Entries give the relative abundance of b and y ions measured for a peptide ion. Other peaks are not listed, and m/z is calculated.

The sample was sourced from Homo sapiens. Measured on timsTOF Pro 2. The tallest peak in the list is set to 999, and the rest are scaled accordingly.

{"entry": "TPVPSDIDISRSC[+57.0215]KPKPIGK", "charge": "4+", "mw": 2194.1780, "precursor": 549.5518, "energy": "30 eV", "mass_to_charge": [298.176,317.218,414.271,507.792,542.366,597.288,629.358,639.419,685.900,743.414,799.956,825.399,857.469,900.985,927.544,949.512], "abundance": [618,491,557,631,332,282,430,389,405,352,430,307,426,733,135,999], "assignment": ["b3","y3","y4","y9 2+","y5","b6","y11 2+","y6","y12 2+","y13 2+","y14 2+","b8","y15 2+","y16 2+","y8","y17 2+"]}

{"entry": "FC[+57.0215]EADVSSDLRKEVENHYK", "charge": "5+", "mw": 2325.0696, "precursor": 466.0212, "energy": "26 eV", "mass_to_charge": [308.106,310.176,437.149,508.186,561.278,623.213,658.359,690.321,715.873,759.389], "abundance": [583,471,500,401,341,47,999,345,415,373], "assignment": ["b2","y2","b3","b4","y4","b5","y10 2+","y5","y11 2+","y12 2+"]}

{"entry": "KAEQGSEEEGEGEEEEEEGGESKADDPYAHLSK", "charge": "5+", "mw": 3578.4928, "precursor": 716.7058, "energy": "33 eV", "mass_to_charge": [234.145,408.224,430.193,457.241,558.770,601.294,616.257,666.333,730.337,745.300,759.365,787.876,809.821,815.441,852.397,859.379,916.919,930.468,981.440,988.422,1045.443,1045.961,1110.482,1174.486,1175.004,1232.491,1244.627,1360.550], "abundance": [77,551,884,500,634,698,698,602,410,391,858,596,897,813,493,416,999,570,672,314,557,845,493,346,243,371,237,378], "assignment": ["y2","y7 2+","b8 2+","b4","y10 2+","b6","b12 2+","y12 2+","b7","b14 2+","y14 2+","y15 2+","b15 2+","y7","y16 2+","b8","y17 2+","y8","y18 2+","b9","b10","y19 2+","y20 2+","b11","y21 2+","b23 2+","y11","b13"]}

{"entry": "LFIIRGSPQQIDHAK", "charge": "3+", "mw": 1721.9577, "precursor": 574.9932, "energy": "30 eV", "mass_to_charge": [218.150,261.160,355.209,356.193,374.244,394.245,420.222,442.771,468.749,470.236,506.801,512.265,540.775,570.830,583.320,618.826,627.372,643.429,675.368,700.450,711.378,731.910,753.415,787.482,788.933,805.444,839.437,884.535,936.490,1012.594,1023.522,1080.543,1140.652,1368.763], "abundance": [9,114,114,32,22,53,34,29,108,45,29,12,22,53,167,64,37,27,247,15,260,999,23,176,29,545,33,15,44,71,11,26,37,9], "assignment": ["y2","b2","y3","y6 2+","b3","b7 2+","y7 2+","b8 2+","y8 2+","y4","b9 2+","y9 2+","y10 2+","b10 2+","y5","y11 2+","b11 2+","b5","y12 2+","b6","y6","y13 2+","b13 2+","b7","b14 2+","y14 2+","y7","b8","y8","b9","y9","y10","b10","b12"]}

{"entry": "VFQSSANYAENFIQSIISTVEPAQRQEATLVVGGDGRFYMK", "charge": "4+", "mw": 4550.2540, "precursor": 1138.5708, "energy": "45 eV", "mass_to_charge": [247.144,375.203,462.235,549.267,565.277,620.304,671.353,734.347,801.408,897.410,963.996,968.447,1030.478,1097.490,1129.546,1211.533,1320.166,1376.708,1433.250], "abundance": [812,837,812,877,609,528,828,455,276,666,73,577,536,479,699,309,812,853,999], "assignment": ["b2","b3","b4","b5","y10 2+","b6","y12 2+","b7","y6","b8","y17 2+","b9","y9","b10","y10","b11","y24 2+","y25 2+","y26 2+"]}

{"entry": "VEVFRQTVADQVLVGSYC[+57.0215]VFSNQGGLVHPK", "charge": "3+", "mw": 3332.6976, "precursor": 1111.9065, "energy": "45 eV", "mass_to_charge": [244.166,381.224,480.293,593.377,637.330,686.865,707.420,792.941,803.396,835.478,959.531,1145.595,1183.622,1273.654,1342.661,1372.722,1427.713,1477.247,1485.806,1605.784], "abundance": [522,361,464,329,644,748,483,619,297,831,586,329,432,999,322,316,58,664,58,380], "assignment": ["y2","y3","y4","y5","b11 2+","b12 2+","y7","b14 2+","y14 2+","y8","b8","b10","y11","b11","b24 2+","b12","b26 2+","b27 2+","b13","y14"]}

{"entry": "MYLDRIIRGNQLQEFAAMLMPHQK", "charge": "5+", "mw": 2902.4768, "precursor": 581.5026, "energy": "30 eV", "mass_to_charge": [377.207,412.230,442.728,509.283,616.832,640.324,680.861,737.403,753.408,801.433,865.954,884.448,939.488,955.485,975.007,1010.525,1026.522], "abundance": [403,325,357,344,303,215,999,97,287,357,183,129,491,142,333,244,244], "assignment": ["y6 2+","y3","y7 2+","y4","b10 2+","y5","b11 2+","b12 2+","y6","b13 2+","b14 2+","y7","b15 2+","y8","b16 2+","b17 2+","y9"]}

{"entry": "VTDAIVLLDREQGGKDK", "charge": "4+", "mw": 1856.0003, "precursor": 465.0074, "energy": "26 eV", "mass_to_charge": [387.187,500.271,504.278,516.757,573.299,629.841,677.372,679.375,735.917,771.436], "abundance": [715,426,751,578,700,999,456,644,416,593], "assignment": ["b4","b5","y5","y9 2+","y10 2+","y11 2+","b12 2+","y12 2+","y13 2+","y14 2+"]}

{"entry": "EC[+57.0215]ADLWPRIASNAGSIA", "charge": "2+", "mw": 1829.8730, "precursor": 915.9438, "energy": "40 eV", "mass_to_charge": [290.081,347.193,361.118,418.230,476.145,532.273,589.229,619.305,690.342,775.308,803.426,959.527,1028.462,1056.580,1141.546,1212.583,1242.659,1299.615,1355.743,1413.658,1470.770,1484.695,1541.717,1628.749], "abundance": [739,276,599,999,500,593,515,489,531,937,494,453,281,817,380,677,557,260,380,146,307,219,47,354], "assignment": ["b2","y4","b3","y5","b4","y6","b5","y7","y8","b6","y9","y10","b8","y11","b9","b10","y12","b11","y13","b12","y14","b13","b14","b15"]}

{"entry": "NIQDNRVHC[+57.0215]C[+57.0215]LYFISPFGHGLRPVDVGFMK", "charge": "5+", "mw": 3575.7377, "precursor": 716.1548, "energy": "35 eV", "mass_to_charge": [241.625,278.153,471.220,569.265,581.312,649.280,678.366,696.339,705.822,706.877,741.364,780.411,787.354,828.938,840.432,860.888,872.454,892.460,917.430,928.996,960.946,977.491,1002.530,1083.006,1084.062,1111.517,1140.604,1218.666,1410.636], "abundance": [43,346,423,514,317,451,624,557,778,451,403,288,428,672,336,999,547,255,394,428,451,226,485,480,331,307,461,235,264], "assignment": ["y4 2+","y2","b4","b9 2+","y5","b10 2+","y12 2+","y6","b11 2+","y13 2+","b6","y14 2+","b12 2+","y15 2+","b7","b13 2+","y16 2+","y8","b14 2+","y17 2+","b15 2+","b8","y18 2+","b17 2+","y19 2+","b18 2+","y20 2+","y11","b11"]}

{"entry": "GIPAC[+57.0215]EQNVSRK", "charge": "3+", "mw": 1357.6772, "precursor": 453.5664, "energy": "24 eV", "mass_to_charge": [390.246,489.314,510.748,546.267,594.793,603.357,860.458,1020.489,1091.526], "abundance": [612,299,757,744,999,132,101,436,216], "assignment": ["y3","y4","y8 2+","y9 2+","y10 2+","y5","y7","y8","y9"]}